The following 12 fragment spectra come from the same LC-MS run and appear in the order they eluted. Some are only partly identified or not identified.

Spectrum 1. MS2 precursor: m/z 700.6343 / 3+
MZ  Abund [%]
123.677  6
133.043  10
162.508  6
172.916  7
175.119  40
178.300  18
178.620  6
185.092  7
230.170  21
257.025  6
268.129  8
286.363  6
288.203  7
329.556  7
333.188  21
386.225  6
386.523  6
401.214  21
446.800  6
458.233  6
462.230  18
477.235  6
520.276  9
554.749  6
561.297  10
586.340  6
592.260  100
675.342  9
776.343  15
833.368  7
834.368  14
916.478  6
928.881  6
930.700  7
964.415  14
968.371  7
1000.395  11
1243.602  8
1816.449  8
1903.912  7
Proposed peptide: [+229.1629]-SC[+57.0215]DPSGSTDEC[+57.0215]NVETGR [99%]
What each peak is:
* 175.119 = y1 +R
* 333.188 = y3 +TG
* 462.230 = y4 +E
* 561.297 = y5 +V
* 675.342 = y6 +N
* 964.415 = y8 +EC[+57.0215]
* 477.235 = b2 +[+229.1629]-SC[+57.0215]
* 592.260 = b3 +D
* 776.343 = b5 +PS
* 833.368 = b6 +G
* 185.092 = int PS
* 133.043 = C(cam) immonium
* 230.170 = tag ion

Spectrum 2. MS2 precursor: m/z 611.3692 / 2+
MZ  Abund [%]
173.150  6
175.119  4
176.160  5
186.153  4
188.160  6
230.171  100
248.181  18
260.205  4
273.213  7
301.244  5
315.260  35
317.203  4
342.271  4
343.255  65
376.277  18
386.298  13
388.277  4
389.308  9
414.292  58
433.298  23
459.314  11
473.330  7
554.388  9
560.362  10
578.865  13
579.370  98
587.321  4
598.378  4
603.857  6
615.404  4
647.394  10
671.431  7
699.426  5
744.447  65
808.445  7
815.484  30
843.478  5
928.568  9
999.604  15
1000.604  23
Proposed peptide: [+229.1629]-LAPSTM[+15.9949]K[+229.1629] [99%]
What each peak is:
* 376.277 = y1 +K[+229.1629]
* 808.445 = y5
* 343.255 = b1 +[+229.1629]-L
* 414.292 = b2 +A
* 598.378 = b4 +PS
* 699.426 = b5 +T
* 459.314 = y2-CH4SO
* 560.362 = y3-CH4SO
* 647.394 = y4-CH4SO
* 744.447 = y5-CH4SO
* 815.484 = y6-CH4SO
* 315.260 = a1
* 386.298 = a2
* 671.431 = a5
* 579.370 = parent-CH4SO²⁺
* 230.171 = tag ion

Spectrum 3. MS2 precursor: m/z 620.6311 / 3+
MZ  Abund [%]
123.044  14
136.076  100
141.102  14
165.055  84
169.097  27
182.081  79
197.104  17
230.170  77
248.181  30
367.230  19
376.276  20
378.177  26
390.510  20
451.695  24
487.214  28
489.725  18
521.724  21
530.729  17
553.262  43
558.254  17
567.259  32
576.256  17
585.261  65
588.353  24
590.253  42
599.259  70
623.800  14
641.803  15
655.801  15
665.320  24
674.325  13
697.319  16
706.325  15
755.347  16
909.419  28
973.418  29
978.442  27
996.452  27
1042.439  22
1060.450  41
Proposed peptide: [+229.1629]-HNNC[+57.0215]M[+15.9949]ASHLTPAVY [99%]
What each peak is:
* 182.081 = y1 +Y
* 367.230 = b1 +[+229.1629]-H
* 755.347 = b4 +NNC[+57.0215]
* 378.177 = b4²⁺
* 451.695 = b5²⁺ +M[+15.9949]
* 973.418 = b6 +A
* 487.214 = b6²⁺
* 1060.450 = b7 +S
* 530.729 = b7²⁺
* 599.259 = b8²⁺ +H
* 655.801 = b9²⁺ +L
* 706.325 = b10²⁺ +T
* 909.419 = b6-CH4SO
* 996.452 = b7-CH4SO
* 1042.439 = b7-H2O
* 521.724 = b7-H2O²⁺
* 590.253 = b8-H2O²⁺
* 697.319 = b10-H2O²⁺
* 141.102 = int PA-CO
* 169.097 = int PA
* 136.076 = Y immonium
* 230.170 = tag ion

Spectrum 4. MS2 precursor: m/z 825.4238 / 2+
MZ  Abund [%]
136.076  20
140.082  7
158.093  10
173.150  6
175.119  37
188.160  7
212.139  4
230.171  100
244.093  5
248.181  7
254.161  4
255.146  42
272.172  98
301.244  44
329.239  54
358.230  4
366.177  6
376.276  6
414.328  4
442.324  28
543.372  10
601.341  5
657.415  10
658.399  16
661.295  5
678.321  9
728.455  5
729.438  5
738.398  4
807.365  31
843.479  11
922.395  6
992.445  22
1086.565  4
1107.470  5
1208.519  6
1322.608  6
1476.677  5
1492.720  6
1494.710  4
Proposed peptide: [+229.1629]-VITN[+0.9840]ANENYEPR [90%]; or [+229.1629]-VITNAN[+0.9840]ENYEPR [10%]
Positional isomers that this scan does not fully resolve.
What each peak is (best match):
* 175.119 = y1 +R
* 272.172 = y2 +P
* 678.321 = y5 +NYE
* 807.365 = y6 +E
* 992.445 = y8 +AN
* 1107.470 = y9 +N[+0.9840]
* 1208.519 = y10 +T
* 329.239 = b1 +[+229.1629]-V
* 442.324 = b2 +I
* 543.372 = b3 +T
* 658.399 = b4 +N[+0.9840]
* 729.438 = b5 +A
* 843.479 = b6 +N
* 1086.565 = b8 +EN
* 158.093 = y1-NH3
* 254.161 = y2-H2O
* 255.146 = y2-NH3
* 301.244 = a1
* 414.328 = a2
* 244.093 = int NE
* 136.076 = Y immonium
* 230.171 = tag ion

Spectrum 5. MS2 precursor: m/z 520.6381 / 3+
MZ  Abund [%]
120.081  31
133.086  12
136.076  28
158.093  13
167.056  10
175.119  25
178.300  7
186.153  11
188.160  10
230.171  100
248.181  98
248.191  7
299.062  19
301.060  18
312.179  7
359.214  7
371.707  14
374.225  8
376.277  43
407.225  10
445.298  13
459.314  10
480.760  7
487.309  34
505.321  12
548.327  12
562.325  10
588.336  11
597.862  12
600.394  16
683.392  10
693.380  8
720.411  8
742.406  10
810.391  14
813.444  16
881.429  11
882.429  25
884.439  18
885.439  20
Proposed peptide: [+229.1629]-SGIIFAGHD[+57.0215]K[+229.1629] [45%]; or [+229.1629]-SGIIFAGH[+57.0215]DK[+229.1629] [30%]; or other [25%]
Positional isomers that this scan does not fully resolve.
What each peak is (best match):
* 376.277 = y1 +K[+229.1629]
* 548.327 = y2 +D[+57.0215]
* 742.406 = y4 +GH
* 371.707 = y4²⁺
* 813.444 = y5 +A
* 407.225 = y5²⁺
* 480.760 = y6²⁺ +F
* 374.225 = b2 +[+229.1629]-SG
* 487.309 = b3 +I
* 600.394 = b4 +I
* 459.314 = a3
* 120.081 = F immonium
* 230.171 = tag ion

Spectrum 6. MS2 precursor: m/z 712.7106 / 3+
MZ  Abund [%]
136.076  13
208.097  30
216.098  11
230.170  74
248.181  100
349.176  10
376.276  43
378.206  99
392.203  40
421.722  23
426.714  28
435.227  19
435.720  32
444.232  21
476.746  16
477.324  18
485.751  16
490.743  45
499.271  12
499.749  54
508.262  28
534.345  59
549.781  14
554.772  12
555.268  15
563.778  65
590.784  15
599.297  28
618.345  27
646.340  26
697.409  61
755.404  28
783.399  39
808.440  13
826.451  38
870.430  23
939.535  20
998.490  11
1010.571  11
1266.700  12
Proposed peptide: [+229.1629]-Q[-17.0265]GTFHSQQALEYGTK[+229.1629] [70%]; or other [30%]
What each peak is:
* 376.276 = y1 +K[+229.1629]
* 477.324 = y2 +T
* 534.345 = y3 +G
* 697.409 = y4 +Y
* 826.451 = y5 +E
* 939.535 = y6 +L
* 1010.571 = y7 +A
* 1266.700 = y9 +QQ
* 499.271 = b3 +[+229.1629]-Q[-17.0265]GT
* 646.340 = b4 +F
* 783.399 = b5 +H
* 392.203 = b5²⁺
* 870.430 = b6 +S
* 435.720 = b6²⁺
* 998.490 = b7 +Q
* 499.749 = b7²⁺
* 563.778 = b8²⁺ +Q
* 599.297 = b9²⁺ +A
* 808.440 = y5-H2O
* 426.714 = b6-H2O²⁺
* 490.743 = b7-H2O²⁺
* 554.772 = b8-H2O²⁺
* 555.268 = b8-NH3²⁺
* 590.784 = b9-NH3²⁺
* 618.345 = a4
* 755.404 = a5
* 216.098 = int SQ
* 136.076 = Y immonium
* 230.170 = tag ion

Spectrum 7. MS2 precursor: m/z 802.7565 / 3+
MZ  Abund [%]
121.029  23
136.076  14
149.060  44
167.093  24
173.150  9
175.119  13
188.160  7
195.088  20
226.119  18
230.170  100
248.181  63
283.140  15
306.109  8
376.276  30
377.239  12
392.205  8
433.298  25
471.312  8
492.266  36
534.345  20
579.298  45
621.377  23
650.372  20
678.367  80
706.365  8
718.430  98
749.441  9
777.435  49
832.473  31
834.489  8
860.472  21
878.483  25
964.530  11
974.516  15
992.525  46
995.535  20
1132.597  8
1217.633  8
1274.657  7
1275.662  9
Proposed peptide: [+229.1629]-FN[+0.9840]SVVTNPQGHYNPSTGK[+229.1629] [99%]
What each peak is:
* 376.276 = y1 +K[+229.1629]
* 433.298 = y2 +G
* 534.345 = y3 +T
* 621.377 = y4 +S
* 718.430 = y5 +P
* 832.473 = y6 +N
* 995.535 = y7 +Y
* 1132.597 = y8 +H
* 377.239 = b1 +[+229.1629]-F
* 492.266 = b2 +N[+0.9840]
* 579.298 = b3 +S
* 678.367 = b4 +V
* 777.435 = b5 +V
* 878.483 = b6 +T
* 992.525 = b7 +N
* 1217.633 = b9 +PQ
* 1274.657 = b10 +G
* 706.365 = b11²⁺ +H
* 860.472 = b6-H2O
* 974.516 = b7-H2O
* 650.372 = a4
* 749.441 = a5
* 964.530 = a7
* 167.093 = int GH-CO
* 195.088 = int GH
* 226.119 = int PQ
* 283.140 = int PQG
* 136.076 = Y immonium
* 230.170 = tag ion
* 1275.662 = b10 M+1

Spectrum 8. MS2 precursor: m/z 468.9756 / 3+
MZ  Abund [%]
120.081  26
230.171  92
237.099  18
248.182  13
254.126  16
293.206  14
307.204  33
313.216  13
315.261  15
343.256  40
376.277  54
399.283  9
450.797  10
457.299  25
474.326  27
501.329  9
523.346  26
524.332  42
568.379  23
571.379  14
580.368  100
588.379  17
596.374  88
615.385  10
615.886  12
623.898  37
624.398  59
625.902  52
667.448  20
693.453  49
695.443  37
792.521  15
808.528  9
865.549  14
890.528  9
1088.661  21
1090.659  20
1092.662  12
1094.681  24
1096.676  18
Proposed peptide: [+229.1629]-LNRVLGFK[+229.1629] [99%]
What each peak is:
* 376.277 = y1 +K[+229.1629]
* 523.346 = y2 +F
* 580.368 = y3 +G
* 693.453 = y4 +L
* 792.521 = y5 +V
* 343.256 = b1 +[+229.1629]-L
* 457.299 = b2 +N
* 307.204 = b3²⁺ +R
* 596.374 = b3-NH3
* 695.443 = b4-NH3
* 808.528 = b5-NH3
* 865.549 = b6-NH3
* 315.261 = a1
* 120.081 = F immonium
* 230.171 = tag ion

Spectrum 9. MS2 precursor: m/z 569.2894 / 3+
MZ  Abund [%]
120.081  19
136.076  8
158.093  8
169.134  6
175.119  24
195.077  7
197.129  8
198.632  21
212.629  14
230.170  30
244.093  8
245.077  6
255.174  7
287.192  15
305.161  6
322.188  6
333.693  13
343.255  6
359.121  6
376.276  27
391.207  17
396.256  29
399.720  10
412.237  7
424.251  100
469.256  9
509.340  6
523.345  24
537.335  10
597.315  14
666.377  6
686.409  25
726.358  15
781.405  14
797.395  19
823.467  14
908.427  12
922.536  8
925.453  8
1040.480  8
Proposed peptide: [+229.1629]-GHIEDQAEQFFR [99%]
What each peak is:
* 175.119 = y1 +R
* 322.188 = y2 +F
* 469.256 = y3 +F
* 597.315 = y4 +Q
* 726.358 = y5 +E
* 797.395 = y6 +A
* 925.453 = y7 +Q
* 1040.480 = y8 +D
* 287.192 = b1 +[+229.1629]-G
* 424.251 = b2 +H
* 212.629 = b2²⁺
* 537.335 = b3 +I
* 666.377 = b4 +E
* 333.693 = b4²⁺
* 781.405 = b5 +D
* 391.207 = b5²⁺
* 158.093 = y1-NH3
* 305.161 = y2-NH3
* 908.427 = y7-NH3
* 396.256 = a2
* 509.340 = a3
* 244.093 = int DQ
* 245.077 = int ED
* 120.081 = F immonium
* 230.170 = tag ion

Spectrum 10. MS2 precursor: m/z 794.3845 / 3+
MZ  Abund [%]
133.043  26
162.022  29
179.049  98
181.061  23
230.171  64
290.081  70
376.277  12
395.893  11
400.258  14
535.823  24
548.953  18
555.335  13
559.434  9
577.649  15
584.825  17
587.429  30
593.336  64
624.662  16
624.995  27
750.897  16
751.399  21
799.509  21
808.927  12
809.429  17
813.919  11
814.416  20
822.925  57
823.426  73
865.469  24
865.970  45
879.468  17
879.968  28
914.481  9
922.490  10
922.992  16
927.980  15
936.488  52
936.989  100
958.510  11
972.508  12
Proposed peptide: [+229.1629]-K[+229.1629]PDRDDWESGLNAMEC[+57.0215] [99%]
What each peak is:
* 179.049 = y1 +C[+57.0215]
* 587.429 = b1 +[+229.1629]-K[+229.1629]
* 799.509 = b3 +PD
* 400.258 = b3²⁺
* 535.823 = b5²⁺ +RD
* 593.336 = b6²⁺ +D
* 750.897 = b8²⁺ +WE
* 822.925 = b10²⁺ +SG
* 879.468 = b11²⁺ +L
* 936.488 = b12²⁺ +N
* 290.081 = y2-H2O
* 584.825 = b6-NH3²⁺
* 813.919 = b10-H2O²⁺
* 814.416 = b10-NH3²⁺
* 927.980 = b12-NH3²⁺
* 559.434 = a1
* 133.043 = C(cam) immonium
* 230.171 = tag ion
* 751.399 = b8²⁺ M+1
* 823.426 = b10²⁺ M+1
* 879.968 = b11²⁺ M+1
* 936.989 = b12²⁺ M+1

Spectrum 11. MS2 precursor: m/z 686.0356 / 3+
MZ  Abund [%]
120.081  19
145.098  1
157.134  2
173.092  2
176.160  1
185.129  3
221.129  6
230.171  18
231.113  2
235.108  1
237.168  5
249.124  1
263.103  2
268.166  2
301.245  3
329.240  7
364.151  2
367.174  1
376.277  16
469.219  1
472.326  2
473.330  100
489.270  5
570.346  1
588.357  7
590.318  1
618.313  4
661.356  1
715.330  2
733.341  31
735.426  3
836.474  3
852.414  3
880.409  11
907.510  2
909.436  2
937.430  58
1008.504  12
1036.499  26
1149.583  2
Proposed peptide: [+229.1629]-VC[+57.0215]EDFGVIATFDPK[+229.1629] [99%]
What each peak is:
* 376.277 = y1 +K[+229.1629]
* 473.330 = y2 +P
* 237.168 = y2²⁺
* 588.357 = y3 +D
* 735.426 = y4 +F
* 836.474 = y5 +T
* 907.510 = y6 +A
* 329.240 = b1 +[+229.1629]-V
* 489.270 = b2 +C[+57.0215]
* 618.313 = b3 +E
* 733.341 = b4 +D
* 880.409 = b5 +F
* 937.430 = b6 +G
* 1036.499 = b7 +V
* 1149.583 = b8 +I
* 570.346 = y3-H2O
* 715.330 = b4-H2O
* 301.245 = a1
* 590.318 = a3
* 852.414 = a5
* 909.436 = a6
* 1008.504 = a7
* 145.098 = int AT-CO
* 157.134 = int IA-CO
* 173.092 = int AT
* 185.129 = int IA
* 221.129 = int TF-CO
* 231.113 = int TF-H2O
* 235.108 = int DF-CO
* 249.124 = int TF
* 263.103 = int DF
* 364.151 = int TFD
* 120.081 = F immonium
* 230.171 = tag ion

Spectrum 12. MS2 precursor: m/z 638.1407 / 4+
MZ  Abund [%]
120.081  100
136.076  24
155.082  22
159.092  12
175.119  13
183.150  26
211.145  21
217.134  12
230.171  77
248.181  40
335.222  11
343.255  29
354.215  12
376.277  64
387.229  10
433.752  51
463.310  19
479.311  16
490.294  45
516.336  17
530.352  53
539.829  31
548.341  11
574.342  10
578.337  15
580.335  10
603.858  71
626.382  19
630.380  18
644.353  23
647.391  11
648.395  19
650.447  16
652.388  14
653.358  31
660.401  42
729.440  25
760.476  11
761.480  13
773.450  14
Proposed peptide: [+229.1629]-EVLASHLVQLIPILVNGM[+15.9949]K[+229.1629] picked at isotope +1 [85%]; or other [15%]
What each peak is:
* 376.277 = y1 +K[+229.1629]
* 580.335 = y3 +GM[+15.9949]
* 548.341 = y18⁴⁺
* 729.440 = b5
* 433.752 = b6²⁺ +H
* 490.294 = b7²⁺ +L
* 539.829 = b8²⁺ +V
* 603.858 = b9²⁺ +Q
* 660.401 = b10²⁺ +L
* 516.336 = y3-CH4SO
* 630.380 = y4-CH4SO
* 230.171 = tag ion

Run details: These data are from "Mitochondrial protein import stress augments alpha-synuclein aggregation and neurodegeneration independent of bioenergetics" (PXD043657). Material from Mus musculus was analysed. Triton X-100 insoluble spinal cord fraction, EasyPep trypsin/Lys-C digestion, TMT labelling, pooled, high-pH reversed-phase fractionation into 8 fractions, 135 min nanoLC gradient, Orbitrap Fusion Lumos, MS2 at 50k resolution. Recorded for this sample: material: spinal cord, Triton X-100 insoluble fraction; extract: 0.5% Triton X-100 insoluble fraction. The digest was prepared with trypsin. The spectra were recorded on Orbitrap Fusion Lumos.